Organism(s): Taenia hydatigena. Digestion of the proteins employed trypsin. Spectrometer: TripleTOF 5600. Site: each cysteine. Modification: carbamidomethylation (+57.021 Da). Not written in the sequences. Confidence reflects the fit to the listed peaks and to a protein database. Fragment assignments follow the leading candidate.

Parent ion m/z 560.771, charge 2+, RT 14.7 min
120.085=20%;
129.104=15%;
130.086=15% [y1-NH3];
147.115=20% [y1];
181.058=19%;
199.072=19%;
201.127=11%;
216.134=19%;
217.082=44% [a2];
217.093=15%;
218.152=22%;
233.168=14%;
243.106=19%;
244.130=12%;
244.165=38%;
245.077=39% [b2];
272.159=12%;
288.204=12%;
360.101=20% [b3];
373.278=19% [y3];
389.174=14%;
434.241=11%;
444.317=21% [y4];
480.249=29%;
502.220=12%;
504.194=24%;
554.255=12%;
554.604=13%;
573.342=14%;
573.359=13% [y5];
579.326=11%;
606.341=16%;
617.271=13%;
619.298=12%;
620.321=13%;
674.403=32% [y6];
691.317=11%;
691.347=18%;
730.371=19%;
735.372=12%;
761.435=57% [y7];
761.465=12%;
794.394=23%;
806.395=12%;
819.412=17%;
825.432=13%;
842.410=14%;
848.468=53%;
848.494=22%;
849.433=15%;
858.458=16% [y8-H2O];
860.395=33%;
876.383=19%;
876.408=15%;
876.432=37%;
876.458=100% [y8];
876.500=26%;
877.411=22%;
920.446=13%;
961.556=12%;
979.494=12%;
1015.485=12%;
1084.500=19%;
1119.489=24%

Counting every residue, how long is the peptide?
Number of residues: 10.

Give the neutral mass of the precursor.
1119.527 Da, which is the difference m/z − 1.00728 multiplied by 2.

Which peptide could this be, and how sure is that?
  DEDSTEALLK [high]

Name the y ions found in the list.
y1, y3, y4, y5, y6, y7 and y8.

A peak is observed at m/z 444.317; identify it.
The peak at m/z 444.317 is the ion y4, which here means the last 4 residues (ALLK), charge 1+.